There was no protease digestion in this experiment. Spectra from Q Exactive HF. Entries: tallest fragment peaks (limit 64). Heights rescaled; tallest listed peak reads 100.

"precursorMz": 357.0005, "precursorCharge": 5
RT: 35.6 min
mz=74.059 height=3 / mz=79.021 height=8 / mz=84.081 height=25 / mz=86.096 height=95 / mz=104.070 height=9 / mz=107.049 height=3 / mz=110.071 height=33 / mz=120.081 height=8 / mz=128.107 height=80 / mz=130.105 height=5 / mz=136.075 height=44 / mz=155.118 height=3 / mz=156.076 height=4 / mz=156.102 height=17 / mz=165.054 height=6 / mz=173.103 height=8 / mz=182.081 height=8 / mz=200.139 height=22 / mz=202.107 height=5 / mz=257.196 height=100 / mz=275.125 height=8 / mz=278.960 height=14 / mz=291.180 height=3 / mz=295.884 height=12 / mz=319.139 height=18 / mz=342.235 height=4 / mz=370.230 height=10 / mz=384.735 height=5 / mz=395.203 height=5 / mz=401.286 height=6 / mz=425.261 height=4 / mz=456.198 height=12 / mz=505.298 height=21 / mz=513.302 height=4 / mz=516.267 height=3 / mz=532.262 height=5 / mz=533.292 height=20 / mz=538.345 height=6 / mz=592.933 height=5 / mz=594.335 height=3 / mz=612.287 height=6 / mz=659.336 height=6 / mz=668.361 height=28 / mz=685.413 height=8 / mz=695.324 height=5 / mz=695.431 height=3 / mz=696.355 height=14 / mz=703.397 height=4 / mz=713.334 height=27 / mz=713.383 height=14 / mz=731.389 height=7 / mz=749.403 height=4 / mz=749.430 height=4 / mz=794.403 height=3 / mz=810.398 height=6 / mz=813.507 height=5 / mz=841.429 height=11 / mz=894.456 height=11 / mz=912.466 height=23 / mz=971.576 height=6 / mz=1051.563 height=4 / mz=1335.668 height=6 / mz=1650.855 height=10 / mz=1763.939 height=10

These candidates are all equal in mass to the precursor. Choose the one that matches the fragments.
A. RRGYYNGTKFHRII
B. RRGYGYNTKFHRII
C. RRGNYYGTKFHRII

RRGYYNGTKFHRII, candidate A. Count of matched b and y ions: 9 for A, 6 for B and 7 for C.

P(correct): 0.99
Peak assignments: T immonium = 74.059, K-NH3 immonium = 84.081, L/I immonium = 86.096, H immonium = 110.071, F immonium = 120.081, Y immonium = 136.075, a3 = 342.235, b3 = 370.230, y3 = 401.286, a4 = 505.298, b4-NH3 = 516.267, b4 = 533.292, y4 = 538.345, a5 = 668.361, y5 = 685.413, b5 = 696.355, b6 = 810.398, y6 = 813.507, y8 = 971.576